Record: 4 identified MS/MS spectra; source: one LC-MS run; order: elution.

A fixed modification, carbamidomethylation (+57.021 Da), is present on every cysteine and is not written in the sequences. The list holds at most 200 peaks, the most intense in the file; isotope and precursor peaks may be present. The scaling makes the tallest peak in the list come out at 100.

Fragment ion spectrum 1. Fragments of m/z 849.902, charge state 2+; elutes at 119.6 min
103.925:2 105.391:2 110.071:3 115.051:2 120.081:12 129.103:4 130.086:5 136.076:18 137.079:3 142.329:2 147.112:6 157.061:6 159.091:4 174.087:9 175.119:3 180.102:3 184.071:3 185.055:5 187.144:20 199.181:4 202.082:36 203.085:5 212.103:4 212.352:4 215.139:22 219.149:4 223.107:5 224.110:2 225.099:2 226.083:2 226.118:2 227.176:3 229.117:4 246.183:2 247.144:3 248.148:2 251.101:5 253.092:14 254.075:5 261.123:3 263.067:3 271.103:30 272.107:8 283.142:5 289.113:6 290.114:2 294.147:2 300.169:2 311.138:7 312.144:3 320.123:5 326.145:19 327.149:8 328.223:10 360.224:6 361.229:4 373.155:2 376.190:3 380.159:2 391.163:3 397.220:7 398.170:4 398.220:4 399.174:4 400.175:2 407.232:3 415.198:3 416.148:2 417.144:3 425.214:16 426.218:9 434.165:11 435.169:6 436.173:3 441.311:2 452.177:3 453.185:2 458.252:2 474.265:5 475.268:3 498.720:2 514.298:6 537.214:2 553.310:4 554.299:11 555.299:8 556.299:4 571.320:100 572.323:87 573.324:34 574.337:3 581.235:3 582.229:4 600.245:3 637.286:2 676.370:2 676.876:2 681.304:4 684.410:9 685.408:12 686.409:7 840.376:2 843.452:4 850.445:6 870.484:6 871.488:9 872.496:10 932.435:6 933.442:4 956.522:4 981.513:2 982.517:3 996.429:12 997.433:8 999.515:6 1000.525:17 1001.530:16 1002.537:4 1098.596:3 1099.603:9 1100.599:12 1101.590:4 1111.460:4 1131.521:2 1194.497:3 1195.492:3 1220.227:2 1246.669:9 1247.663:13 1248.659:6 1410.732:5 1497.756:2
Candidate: TIILM(ox)DPFDDDLM(ox)K
Confidence: strong
Modifications: oxidation on M5 and oxidation on M13; Elemental formula: C74H119N15O26S2; Order not fixed by the main ion series: T1-I2, P7-D9
Explained peaks:
* 215.139 = b2
* 187.144 = a2
* 120.081 = imm. F
* 996.429 = y8
* 328.223 = b3
* 997.433 = y8 iso1
* 932.435 = y8-CH4SO
* 147.112 = y1
* 130.086 = y1-NH3
* 129.103 = y1-H2O
* 1111.460 = y9
* 933.442 = y8-CH4SO iso1
* 1194.497 = y10-CH4SO
* 407.232 = y3
* 1195.492 = y10-CH4SO iso1
* 294.147 = y2
* 498.720 = y8 2+
* 637.286 = y5
* 441.311 = b4
Apparently also in the isolation window: NSSYFVEWIPNNVK (2+, m/z 848.92): b2 202.082, y2 246.183, b3 289.113, y3 360.224, b4 452.177, y4 474.265, y5 571.320, y7 870.484, y9 1098.596

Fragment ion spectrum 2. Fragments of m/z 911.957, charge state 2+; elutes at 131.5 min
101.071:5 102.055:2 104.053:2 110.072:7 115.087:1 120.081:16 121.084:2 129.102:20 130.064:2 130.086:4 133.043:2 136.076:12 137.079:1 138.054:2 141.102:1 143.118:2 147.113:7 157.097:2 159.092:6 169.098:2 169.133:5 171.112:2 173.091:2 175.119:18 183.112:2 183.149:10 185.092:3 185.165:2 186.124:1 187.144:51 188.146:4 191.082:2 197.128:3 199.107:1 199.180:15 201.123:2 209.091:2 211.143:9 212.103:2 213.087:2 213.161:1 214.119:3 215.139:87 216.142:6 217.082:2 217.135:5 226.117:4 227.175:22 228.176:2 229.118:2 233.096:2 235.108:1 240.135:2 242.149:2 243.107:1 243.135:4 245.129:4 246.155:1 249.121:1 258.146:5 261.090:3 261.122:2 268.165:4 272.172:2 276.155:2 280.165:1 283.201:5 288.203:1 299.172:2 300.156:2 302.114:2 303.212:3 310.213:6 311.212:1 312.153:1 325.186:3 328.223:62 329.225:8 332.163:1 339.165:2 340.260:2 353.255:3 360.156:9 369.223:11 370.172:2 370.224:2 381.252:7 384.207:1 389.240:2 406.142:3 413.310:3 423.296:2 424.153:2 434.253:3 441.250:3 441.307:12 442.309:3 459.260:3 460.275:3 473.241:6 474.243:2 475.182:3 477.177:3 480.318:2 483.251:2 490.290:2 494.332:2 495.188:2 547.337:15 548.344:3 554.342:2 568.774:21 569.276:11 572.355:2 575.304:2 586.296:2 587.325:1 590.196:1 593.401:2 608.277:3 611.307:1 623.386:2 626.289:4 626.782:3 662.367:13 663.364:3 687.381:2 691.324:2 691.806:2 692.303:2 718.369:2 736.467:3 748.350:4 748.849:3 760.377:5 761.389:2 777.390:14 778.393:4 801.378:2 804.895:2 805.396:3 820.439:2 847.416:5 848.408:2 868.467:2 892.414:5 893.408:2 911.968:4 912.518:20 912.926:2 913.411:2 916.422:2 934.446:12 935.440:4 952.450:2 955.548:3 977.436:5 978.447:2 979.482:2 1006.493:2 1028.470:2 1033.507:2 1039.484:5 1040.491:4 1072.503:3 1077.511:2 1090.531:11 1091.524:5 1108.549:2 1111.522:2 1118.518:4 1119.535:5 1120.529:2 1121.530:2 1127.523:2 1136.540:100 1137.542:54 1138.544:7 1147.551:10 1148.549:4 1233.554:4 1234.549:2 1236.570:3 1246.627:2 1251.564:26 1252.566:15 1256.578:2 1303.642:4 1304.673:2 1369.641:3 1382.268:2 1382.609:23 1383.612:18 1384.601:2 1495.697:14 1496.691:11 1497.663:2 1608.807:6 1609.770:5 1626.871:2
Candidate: TIILMDPFDDDLMKR
Confidence: very strong
Modifications: none; Elemental formula: C80H131N19O25S2; Order not fixed by the main ion series: T1-I2
Explained peaks:
* 1136.540 = y9
* 215.139 = b2
* 328.223 = b3
* 1137.542 = y9 iso1
* 187.144 = a2
* 1251.564 = y10
* 1382.609 = y11
* 227.175 = II internal
* 568.774 = y9 2+
* 175.119 = y1
* 1383.612 = y11 iso1
* 120.081 = imm. F
* 199.180 = II-CO internal
* 547.337 = y4
* 1252.566 = y10 iso1
* 1495.697 = y12
* 777.390 = y6
* 662.367 = y5
* 441.307 = b4
* 1496.691 = y12 iso1
* 569.276 = y9 2+ iso1
* 360.156 = LMD internal
* 329.225 = b3 iso1
* 1138.544 = y9 iso2
* 216.142 = b2 iso1
* 310.213 = b3-H2O
* 473.241 = ILMD internal
* 892.414 = y7
* 217.135 = LM-CO internal
* 1039.484 = y8
* 1040.491 = y8 iso1
* 626.289 = y10 2+
* 1118.518 = y9-H2O
* 188.146 = a2 iso1
* 748.350 = y12 2+
* 245.129 = LM internal
* 778.393 = y6 iso1
* 1233.554 = y10-H2O
* 197.128 = b2-H2O
* 303.212 = y2
* 434.253 = y3
* 748.849 = y12 2+ iso1
* 185.092 = DP-CO internal
* 475.182 = DPFD internal
* 413.310 = a4
* 442.309 = b4 iso1
* 663.364 = y5 iso1
* 548.344 = y4 iso1
* 423.296 = b4-H2O
* 213.087 = DP internal
* 692.303 = y11 2+ iso1
* 121.084 = imm. F iso1
* 1234.549 = y10-H2O iso1
* 340.260 = IIL internal
* 687.381 = b6
* 228.176 = II internal iso1
* 554.342 = b5-H2O
* 104.053 = imm. M
* 474.243 = ILMD internal iso1
* 201.123 = DL-CO internal
* 691.806 = y11 2+
* 572.355 = b5
* 229.118 = DL internal
* 804.895 = y13 2+

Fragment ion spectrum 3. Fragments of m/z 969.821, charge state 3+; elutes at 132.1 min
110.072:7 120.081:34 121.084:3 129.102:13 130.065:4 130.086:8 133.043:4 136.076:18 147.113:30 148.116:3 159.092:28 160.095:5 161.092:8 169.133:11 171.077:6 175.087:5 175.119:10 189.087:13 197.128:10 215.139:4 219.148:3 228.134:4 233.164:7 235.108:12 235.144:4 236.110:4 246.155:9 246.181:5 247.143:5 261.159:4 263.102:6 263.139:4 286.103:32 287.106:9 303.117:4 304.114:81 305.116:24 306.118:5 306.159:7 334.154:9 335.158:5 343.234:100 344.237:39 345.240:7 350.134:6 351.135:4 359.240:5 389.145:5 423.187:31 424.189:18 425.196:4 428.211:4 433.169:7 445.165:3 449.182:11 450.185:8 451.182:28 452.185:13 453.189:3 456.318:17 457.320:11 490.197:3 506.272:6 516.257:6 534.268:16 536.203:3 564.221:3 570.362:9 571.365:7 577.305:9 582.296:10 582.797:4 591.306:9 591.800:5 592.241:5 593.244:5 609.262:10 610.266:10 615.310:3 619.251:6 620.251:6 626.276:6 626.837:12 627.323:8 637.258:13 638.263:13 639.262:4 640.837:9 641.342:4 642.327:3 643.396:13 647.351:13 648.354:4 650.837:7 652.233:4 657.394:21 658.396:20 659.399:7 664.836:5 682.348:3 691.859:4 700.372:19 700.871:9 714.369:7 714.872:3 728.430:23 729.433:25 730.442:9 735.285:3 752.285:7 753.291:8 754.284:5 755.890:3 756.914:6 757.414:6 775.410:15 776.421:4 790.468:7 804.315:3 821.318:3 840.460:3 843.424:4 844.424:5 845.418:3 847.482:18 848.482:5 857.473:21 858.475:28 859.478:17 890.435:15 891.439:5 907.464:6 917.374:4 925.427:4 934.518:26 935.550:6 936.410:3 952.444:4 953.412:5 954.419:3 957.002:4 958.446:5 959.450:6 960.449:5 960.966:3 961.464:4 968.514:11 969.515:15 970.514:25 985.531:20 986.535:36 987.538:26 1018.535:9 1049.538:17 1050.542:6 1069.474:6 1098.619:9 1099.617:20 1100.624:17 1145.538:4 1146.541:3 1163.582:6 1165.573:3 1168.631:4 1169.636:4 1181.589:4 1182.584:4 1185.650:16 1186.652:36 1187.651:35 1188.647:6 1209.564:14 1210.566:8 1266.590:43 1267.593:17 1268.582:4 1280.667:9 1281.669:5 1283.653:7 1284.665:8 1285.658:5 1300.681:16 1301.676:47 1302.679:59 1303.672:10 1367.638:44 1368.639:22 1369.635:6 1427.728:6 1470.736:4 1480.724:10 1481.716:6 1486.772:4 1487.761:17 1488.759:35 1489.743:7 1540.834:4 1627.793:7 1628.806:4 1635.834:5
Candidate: (pyro)-QVVSHLQDKYVFITGCDSGFGNLLAR
Confidence: very strong
Modifications: cyclisation to pyroglutamate on the N-terminus; Elemental formula: C130H199N35O39S; Order not fixed by the main ion series: Q1-H5, G19-F20, G21-L23
Explained peaks:
* 1367.638 = y13
* 1266.590 = y12
* 120.081 = imm. F
* 934.518 = y9
* 1368.639 = y13 iso1
* 136.076 = imm. Y
* 847.482 = y8
* 1267.593 = y12 iso1
* 1049.538 = y10
* 534.268 = b5
* 890.435 = b8
* 775.410 = b7
* 1209.564 = y11
* 643.396 = y6
* 647.351 = b6
* 1480.724 = y14
* 582.296 = b10-H2O 2+
* 175.119 = y1
* 591.306 = b10 2+
* 1018.535 = b9
* 1280.667 = b11
* 246.155 = y2
* 640.837 = b11 2+
* 1210.566 = y11 iso1
* 110.072 = imm. H
* 1627.793 = y15
* 714.369 = b12 2+
* 506.272 = a5
* 1427.728 = b12
* 516.257 = b5-H2O
* 1050.542 = y10 iso1
* 1369.635 = y13 iso2
* 1163.582 = b10-H2O
* 1481.716 = y14 iso1
* 359.240 = y3
* 848.482 = y8 iso1
* 1281.669 = b11 iso1
* 891.439 = b8 iso1
* 1540.834 = b13
* 648.354 = b6 iso1
* 133.043 = imm. C(cam)
* 1181.589 = b10
* 641.342 = b11 2+ iso1
* 1628.806 = y15 iso1
* 1182.584 = b10 iso1
* 582.797 = b10-H2O 2+ iso1
* 121.084 = imm. F iso1
* 714.872 = b12 2+ iso1

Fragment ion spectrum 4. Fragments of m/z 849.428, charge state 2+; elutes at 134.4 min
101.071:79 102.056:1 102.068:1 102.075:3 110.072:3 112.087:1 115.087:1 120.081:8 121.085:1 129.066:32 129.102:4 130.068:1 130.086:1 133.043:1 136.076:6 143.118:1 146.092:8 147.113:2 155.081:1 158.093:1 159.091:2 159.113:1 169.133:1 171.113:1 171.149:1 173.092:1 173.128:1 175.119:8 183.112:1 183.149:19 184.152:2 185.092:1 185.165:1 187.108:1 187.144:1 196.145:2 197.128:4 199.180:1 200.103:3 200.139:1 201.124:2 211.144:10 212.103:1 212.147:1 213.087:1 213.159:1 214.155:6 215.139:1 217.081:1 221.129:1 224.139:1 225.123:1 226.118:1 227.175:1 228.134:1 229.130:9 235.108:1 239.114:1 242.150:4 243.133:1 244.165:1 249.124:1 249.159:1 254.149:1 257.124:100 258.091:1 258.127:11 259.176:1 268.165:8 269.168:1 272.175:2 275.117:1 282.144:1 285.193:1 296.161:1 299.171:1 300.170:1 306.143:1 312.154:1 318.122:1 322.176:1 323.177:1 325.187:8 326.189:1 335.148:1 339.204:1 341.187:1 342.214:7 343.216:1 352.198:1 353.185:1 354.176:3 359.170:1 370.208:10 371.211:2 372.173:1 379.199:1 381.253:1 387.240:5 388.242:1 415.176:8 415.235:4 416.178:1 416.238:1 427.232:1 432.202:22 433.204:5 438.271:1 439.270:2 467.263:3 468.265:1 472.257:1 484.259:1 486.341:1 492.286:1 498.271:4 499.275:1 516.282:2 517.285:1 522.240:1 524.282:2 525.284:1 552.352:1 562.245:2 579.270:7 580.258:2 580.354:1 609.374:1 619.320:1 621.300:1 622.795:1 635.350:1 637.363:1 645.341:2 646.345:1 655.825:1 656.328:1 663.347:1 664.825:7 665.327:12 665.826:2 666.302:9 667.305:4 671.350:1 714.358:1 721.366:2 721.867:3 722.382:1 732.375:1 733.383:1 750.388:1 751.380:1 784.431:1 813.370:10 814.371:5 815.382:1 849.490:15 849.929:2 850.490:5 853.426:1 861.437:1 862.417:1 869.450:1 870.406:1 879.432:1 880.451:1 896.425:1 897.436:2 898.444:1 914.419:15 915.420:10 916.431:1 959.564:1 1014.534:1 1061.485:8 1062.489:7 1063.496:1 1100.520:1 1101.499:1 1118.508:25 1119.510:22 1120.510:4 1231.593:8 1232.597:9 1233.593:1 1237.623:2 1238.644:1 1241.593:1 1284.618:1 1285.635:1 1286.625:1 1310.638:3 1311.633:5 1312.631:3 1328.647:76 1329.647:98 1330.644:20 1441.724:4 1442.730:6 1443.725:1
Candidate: GAQLPLGFTFSFPCR
Confidence: very strong
Modifications: only the fixed ones; Elemental formula: C79H116N20O20S; Order not fixed by the main ion series: G1-A2
Explained peaks:
* 257.124 = b3
* 1329.647 = y11 iso1
* 101.071 = a2
* 1328.647 = y11
* 129.066 = b2
* 1118.508 = y9
* 432.202 = y3
* 1119.510 = y9 iso1
* 1330.644 = y11 iso2
* 183.149 = LP-CO internal
* 914.419 = y7
* 258.127 = b3 iso1
* 370.208 = b4
* 211.144 = LP internal
* 915.420 = y7 iso1
* 813.370 = y6
* 666.302 = y5
* 1232.597 = y10 iso1
* 229.130 = a3
* 175.119 = y1
* 120.081 = imm. F
* 268.165 = PLG internal
* 1061.485 = y8
* 1231.593 = y10
* 415.176 = y3-NH3
* 579.270 = y4
* 664.825 = y11 2+
* 1062.489 = y8 iso1
* 342.214 = a4
* 1442.730 = y12 iso1
* 214.155 = QL-CO internal
* 814.371 = y6 iso1
* 433.204 = y3 iso1
* 1311.633 = y11-H2O iso1
* 242.150 = QL internal
* 667.305 = y5 iso1
* 415.235 = PLGF internal
* 1120.510 = y9 iso2
* 1441.724 = y12
* 467.263 = b5
* 200.103 = AQ internal
* 721.867 = y12 2+ iso1
* 1310.638 = y11-H2O
* 102.075 = a2 iso1
* 1312.631 = y11-H2O iso2
* 516.282 = PLGFT internal
* 184.152 = LP-CO internal iso1
* 371.211 = b4 iso1
* 721.366 = y12 2+
* 562.245 = y4-NH3
* 416.178 = y3-NH3 iso1
* 1443.725 = y12 iso2
* 130.068 = b2 iso1
* 239.114 = b3-H2O
* 171.113 = LG internal
* 1233.593 = y10 iso2
* 335.148 = y2
* 143.118 = LG-CO internal
* 468.265 = b5 iso1
* 269.168 = PLG internal iso1
* 352.198 = b4-H2O
* 1063.496 = y8 iso2
* 663.347 = PLGFTF internal
* 343.216 = a4 iso1
* 249.124 = FT internal
* 916.431 = y7 iso2
* 517.285 = PLGFT internal iso1
* 656.328 = y11-H2O 2+ iso1
* 815.382 = y6 iso2
* 416.238 = PLGF internal iso1
* 112.087 = imm. R-NH3
* 339.204 = QLP internal
* 258.091 = PC internal
* 637.363 = b7
* 353.185 = b4-NH3
* 212.147 = LP internal iso1
* 121.085 = imm. F iso1
* 655.825 = y11-H2O 2+
* 784.431 = b8
* 235.108 = FS internal
* 306.143 = GFT internal
* 158.093 = y1-NH3
* 318.122 = y2-NH3
* 133.043 = imm. C(cam)
* 522.240 = y8-H2O 2+
* 1014.534 = b10-H2O
* 609.374 = a7
* 221.129 = FT-CO internal

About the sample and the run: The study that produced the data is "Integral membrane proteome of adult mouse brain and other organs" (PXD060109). The sample analysed here came from Mus musculus. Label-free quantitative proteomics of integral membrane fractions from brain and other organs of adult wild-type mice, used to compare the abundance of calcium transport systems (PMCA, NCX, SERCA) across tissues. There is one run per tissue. Conditions of this sample: genotype: wild type; material: intestine; extract: integral membrane fraction (carbonate-extracted); time: adult. Enzyme: trypsin.